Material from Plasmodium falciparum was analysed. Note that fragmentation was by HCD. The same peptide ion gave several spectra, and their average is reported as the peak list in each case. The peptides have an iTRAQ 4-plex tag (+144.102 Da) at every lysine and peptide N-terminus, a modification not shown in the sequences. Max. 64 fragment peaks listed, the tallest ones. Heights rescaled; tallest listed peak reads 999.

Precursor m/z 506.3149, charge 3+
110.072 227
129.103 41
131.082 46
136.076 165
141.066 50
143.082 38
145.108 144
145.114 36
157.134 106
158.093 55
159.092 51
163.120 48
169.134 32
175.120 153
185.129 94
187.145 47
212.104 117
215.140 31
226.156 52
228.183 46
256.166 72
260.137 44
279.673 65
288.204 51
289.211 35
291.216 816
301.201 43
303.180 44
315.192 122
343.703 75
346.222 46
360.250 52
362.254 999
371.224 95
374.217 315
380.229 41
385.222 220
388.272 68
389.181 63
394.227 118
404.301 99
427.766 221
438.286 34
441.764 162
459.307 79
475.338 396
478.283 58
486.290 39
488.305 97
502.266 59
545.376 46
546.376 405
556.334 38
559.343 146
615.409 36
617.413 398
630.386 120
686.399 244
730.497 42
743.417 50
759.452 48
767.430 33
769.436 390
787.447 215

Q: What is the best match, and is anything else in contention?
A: SAALAAGTIAAIAK, probability 99%

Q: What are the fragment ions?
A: 291.22 (y1 +K), 362.25 (y2 +A), 475.34 (y3 +I), 546.38 (y4 +A), 617.41 (y5 +A), 730.50 (y6 +I), 303.18 (b2 +SA), 374.22 (b3 +A), 686.40 (b7), 787.45 (b8 +T), 769.44 (b8-18), 346.22 (a3), 759.45 (a8), 143.08 (int(AA)), 157.13 (int(AL-28)), 185.13 (int(AL)), 187.15 (int(TI-28)), 215.14 (int(TI)), 256.17 (int(AAL)), 145.11 (intact tag)

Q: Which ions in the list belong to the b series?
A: b2, b3, b7 and b8.